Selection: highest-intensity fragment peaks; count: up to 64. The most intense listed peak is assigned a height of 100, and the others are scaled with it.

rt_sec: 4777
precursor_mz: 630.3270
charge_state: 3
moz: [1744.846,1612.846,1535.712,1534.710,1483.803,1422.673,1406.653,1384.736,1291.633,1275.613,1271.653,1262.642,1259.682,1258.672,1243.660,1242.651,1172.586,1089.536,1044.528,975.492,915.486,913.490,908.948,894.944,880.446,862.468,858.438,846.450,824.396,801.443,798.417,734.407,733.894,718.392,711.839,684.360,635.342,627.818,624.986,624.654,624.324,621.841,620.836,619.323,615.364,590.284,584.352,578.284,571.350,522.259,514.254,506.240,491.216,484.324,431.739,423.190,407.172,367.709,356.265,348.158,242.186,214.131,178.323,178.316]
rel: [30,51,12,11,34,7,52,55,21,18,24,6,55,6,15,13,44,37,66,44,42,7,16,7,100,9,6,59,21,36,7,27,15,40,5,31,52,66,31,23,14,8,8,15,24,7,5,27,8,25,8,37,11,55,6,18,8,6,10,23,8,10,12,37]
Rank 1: KLPQMWNEQVIVEM(ox)K (secure, 99%)
Chemical formula: C84H137N21O24S2
Monoisotopic mass: 1887.9587 Da
Precursor error: +0.3 ppm
Bond coverage: 14 of 14
Precursor neutral mass: 1887.959 Da
Peak annotations: 880.45 -> c14++, 1044.53 -> c8, 627.82 -> b10++, 846.45 -> z7, 484.32 -> c4, 1384.74 -> c11, 1406.65 -> z11, 635.34 -> y5, 1612.85 -> c13, 975.49 -> z8, 1172.59 -> c9, 915.49 -> c7, 718.39 -> z6, 506.24 -> z4, 1089.54 -> z9, 801.44 -> c6, 1483.80 -> c12, 684.36 -> b11++, 624.99 -> precursor-NH3+++ 13C, 1744.85 -> z14, 578.28 -> b9++, 734.41 -> y6, 522.26 -> y4, 615.36 -> c5, 1271.65 -> c10, 624.65 -> precursor-NH3+++, 824.40 -> y13++, 1291.63 -> y10, 1275.61 -> z10, 423.19 -> y3, 619.32 -> z5, 733.89 -> b12++, 624.32 -> precursor-H2O+++, 1535.71 -> z12+H, 1534.71 -> z12, 356.27 -> c3, 862.47 -> y7, 514.25 -> b8++, 242.19 -> b2, 407.17 -> z3, 1422.67 -> y11, 798.42 -> b13++, 431.74 -> y7++, 367.71 -> y6++, 711.84 -> y11++

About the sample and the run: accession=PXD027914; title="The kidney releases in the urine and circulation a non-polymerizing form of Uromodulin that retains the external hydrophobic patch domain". Recorded for this sample: organism: Homo sapiens; method: Orbitrap Fusion Lumos, trypsin digest, EThcD. The digest was prepared with trypsin. Fragmentation | EThcD.